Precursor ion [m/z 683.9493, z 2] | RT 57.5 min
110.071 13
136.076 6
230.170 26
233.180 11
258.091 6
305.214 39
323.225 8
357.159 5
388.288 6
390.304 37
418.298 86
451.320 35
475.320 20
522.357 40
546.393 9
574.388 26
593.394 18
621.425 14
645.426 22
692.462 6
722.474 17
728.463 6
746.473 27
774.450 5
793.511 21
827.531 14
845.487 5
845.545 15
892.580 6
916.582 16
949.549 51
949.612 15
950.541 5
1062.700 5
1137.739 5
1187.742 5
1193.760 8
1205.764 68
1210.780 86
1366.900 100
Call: [+304.2071]-LGVATVAK[+304.2071] (very strong, 99%)
Elemental formula: C50[13C]14H113N11[15N]4O16; Calculated mass: 1365.8841 Da; Precursor error: -0.0 ppm; Explained intensity: 60%; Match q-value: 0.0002; Organism: Rattus norvegicus; Measured neutral mass: 1365.884 Da
Assigned peaks:
* 451.32 = y1
* 522.36 = y2
* 621.43 = y3
* 722.47 = y4
* 793.51 = y5
* 892.58 = y6
* 418.30 = b1
* 475.32 = b2
* 574.39 = b3
* 645.43 = b4
* 746.47 = b5
* 845.55 = b6
* 916.58 = b7
* 728.46 = b5-H2O
* 827.53 = b6-H2O
* 390.30 = a1
* 546.39 = a3
* 1366.90 = p
* 305.21 = intact tag
Likely also present: [+304.2071]-LPC[+57.0215]VAAK[+304.2071] (2+), giving y3 593.39, y4 692.46, b4 774.45, b5 845.49, y6 949.55

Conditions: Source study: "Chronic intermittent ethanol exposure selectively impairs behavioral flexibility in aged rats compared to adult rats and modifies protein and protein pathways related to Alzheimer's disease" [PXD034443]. This one is from Rattus norvegicus. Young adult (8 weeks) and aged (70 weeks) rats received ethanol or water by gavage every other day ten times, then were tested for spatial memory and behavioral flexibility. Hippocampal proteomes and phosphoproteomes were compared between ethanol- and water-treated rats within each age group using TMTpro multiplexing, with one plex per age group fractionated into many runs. The sample: material: hippocampus; time: young adult (8 weeks old at start); tmt mix: ethanol gavage and water gavage rats; fraction: 17. Proteolysis was carried out with trypsin. Which instrument? Q Exactive HF.